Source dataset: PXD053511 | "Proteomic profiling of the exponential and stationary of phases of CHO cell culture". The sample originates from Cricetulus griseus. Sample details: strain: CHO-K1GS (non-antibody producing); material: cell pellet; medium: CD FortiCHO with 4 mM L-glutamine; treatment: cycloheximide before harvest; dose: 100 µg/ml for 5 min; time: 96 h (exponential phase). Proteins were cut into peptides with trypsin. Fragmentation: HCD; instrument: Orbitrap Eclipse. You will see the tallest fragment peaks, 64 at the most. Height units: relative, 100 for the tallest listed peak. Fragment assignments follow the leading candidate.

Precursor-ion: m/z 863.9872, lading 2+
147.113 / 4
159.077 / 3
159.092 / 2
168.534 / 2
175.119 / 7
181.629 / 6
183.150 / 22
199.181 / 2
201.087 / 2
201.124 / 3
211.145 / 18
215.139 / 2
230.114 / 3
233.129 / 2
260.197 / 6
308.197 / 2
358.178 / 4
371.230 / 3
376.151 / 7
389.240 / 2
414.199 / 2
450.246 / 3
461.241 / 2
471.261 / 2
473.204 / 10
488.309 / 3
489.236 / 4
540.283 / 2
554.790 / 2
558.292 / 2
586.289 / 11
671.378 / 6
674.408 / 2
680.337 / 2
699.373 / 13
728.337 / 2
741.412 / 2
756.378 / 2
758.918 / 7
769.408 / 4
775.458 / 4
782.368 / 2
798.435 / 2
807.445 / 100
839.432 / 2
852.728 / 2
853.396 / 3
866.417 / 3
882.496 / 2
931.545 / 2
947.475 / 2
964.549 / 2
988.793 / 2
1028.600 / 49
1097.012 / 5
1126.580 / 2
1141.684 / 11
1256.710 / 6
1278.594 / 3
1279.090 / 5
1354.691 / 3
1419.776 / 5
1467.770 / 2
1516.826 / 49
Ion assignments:
y1	147.113
a2	183.150
int. VT	201.124
b2	211.145
y2	260.197
b3	308.197
int. PPY	358.178
y3-H2O	371.230
int. PYD	376.151
y3	389.240
b4	471.261
int. PPYD	473.204
y4	488.309
int. PYDL	489.236
a5	558.292
b5	586.289
a6	671.378
y6	674.408
b6	699.373
y14++	758.918
y7	775.458
y15-H2O++	798.435
y15++	807.445
y9	931.545
y10	1028.600
y11	1141.684
y12	1256.710
y13	1419.776
b14	1467.770
y14	1516.826
Proposed peptide: LPPYDLPGVTSVVELK (0.99)
PTMs: none | Chemical formula: C81H131N17O24 | Calculated mass: 1725.9553 Da | Mass error: +2.6 ppm | Explained intensity: 80% | Cleavages seen: 13 of 15 | Precursor neutral mass: 1725.960 Da | Order not fixed by the main ion series: G8-V9, S11-V12